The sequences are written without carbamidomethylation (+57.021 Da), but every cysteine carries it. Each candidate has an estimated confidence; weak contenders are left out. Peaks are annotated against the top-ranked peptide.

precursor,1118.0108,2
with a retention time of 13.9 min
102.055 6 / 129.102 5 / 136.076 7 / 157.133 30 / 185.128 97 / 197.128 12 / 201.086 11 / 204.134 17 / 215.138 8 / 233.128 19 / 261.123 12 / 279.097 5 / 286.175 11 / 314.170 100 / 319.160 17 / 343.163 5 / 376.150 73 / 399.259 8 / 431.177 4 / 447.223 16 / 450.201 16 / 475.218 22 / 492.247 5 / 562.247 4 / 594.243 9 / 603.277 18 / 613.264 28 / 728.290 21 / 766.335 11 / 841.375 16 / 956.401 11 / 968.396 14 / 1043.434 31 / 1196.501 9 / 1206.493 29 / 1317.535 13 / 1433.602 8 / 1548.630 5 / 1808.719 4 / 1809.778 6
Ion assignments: 204.134 = y2 | 319.160 = y3 | 450.201 = y4 | 613.264 = y5 | 728.290 = y6 | 841.375 = y7 | 956.401 = y8 | 1043.434 = y9 | 1206.493 = y10 | 185.128 = b2 | 314.170 = b3 | 129.102 = y1-H2O | 1317.535 = y11-NH3 | 157.133 = a2 | 286.175 = a3 | 201.086 = int(AE) | 233.128 = int(PY-CO) | 261.123 = int(PY) | 279.097 = int(YD) | 343.163 = int(DVQ) | 376.150 = int(PYD) | 431.177 = int(SDID) | 475.218 = int(PYDV) | 603.277 = int(PYDVQ) | 766.335 = int(PYDVQY) | 102.055 = imm. E | 136.076 = imm. Y
What it could be:
1. LAEIPYDVQYSDIDYMDGK (secure)
Calculated monoisotopic mass: 2234.0089 Da
Cleavages seen: 11 of 18
Measured neutral mass: 2234.007 Da

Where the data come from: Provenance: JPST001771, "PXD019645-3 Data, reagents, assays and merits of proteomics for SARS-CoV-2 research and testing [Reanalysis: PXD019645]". The sample: material: cells. Proteins were digested with trypsin. Spectra were acquired on Orbitrap Fusion Lumos.